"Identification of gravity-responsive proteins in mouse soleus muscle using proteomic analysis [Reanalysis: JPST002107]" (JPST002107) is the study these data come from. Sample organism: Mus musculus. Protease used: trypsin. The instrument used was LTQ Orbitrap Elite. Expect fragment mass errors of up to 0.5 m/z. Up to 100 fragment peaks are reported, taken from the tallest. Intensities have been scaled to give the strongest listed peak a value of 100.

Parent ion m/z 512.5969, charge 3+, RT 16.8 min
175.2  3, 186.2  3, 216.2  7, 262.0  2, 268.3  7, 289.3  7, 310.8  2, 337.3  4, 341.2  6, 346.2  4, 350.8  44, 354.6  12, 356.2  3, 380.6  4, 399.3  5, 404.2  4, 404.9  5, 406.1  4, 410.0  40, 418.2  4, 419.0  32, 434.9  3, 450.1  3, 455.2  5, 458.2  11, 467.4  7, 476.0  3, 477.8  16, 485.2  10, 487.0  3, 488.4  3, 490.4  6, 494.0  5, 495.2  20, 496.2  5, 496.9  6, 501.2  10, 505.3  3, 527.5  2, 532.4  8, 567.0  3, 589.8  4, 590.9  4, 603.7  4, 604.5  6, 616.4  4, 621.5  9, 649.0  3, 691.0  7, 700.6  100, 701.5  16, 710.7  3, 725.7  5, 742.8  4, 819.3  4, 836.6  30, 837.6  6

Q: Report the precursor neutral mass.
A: From (m/z − 1.00728) × 3 we get 1534.769 Da.

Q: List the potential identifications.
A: QRAPPASQPAQDGGR (confidence 99%)

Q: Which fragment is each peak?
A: 175.2 [y1], 268.3 [b2-NH3], 289.3 [y3], 350.8 [y7 2+], 354.6 [b7 2+], 356.2 [b3], 404.2 [y4], 410.0 [b8-H2O 2+], 419.0 [b8 2+], 458.2 [y9 2+], 467.4 [b9 2+], 485.2 [y10-H2O 2+ or y10-NH3 2+], 532.4 [y5], 567.0 [b11 2+], 590.9 [y12 2+], 621.5 [b6], 700.6 [y7], 701.5 [y7 isotope], 836.6 [b8], 837.6 [b8 isotope]

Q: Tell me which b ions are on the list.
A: b3, b6, b7, b8, b9 and b11.

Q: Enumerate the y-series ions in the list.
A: y1, y3, y4, y5, y7, y9 and y12.

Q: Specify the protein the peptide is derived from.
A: Carnosine N-methyltransferase (Carnmt1, Q80UY1), residues 5 to 19.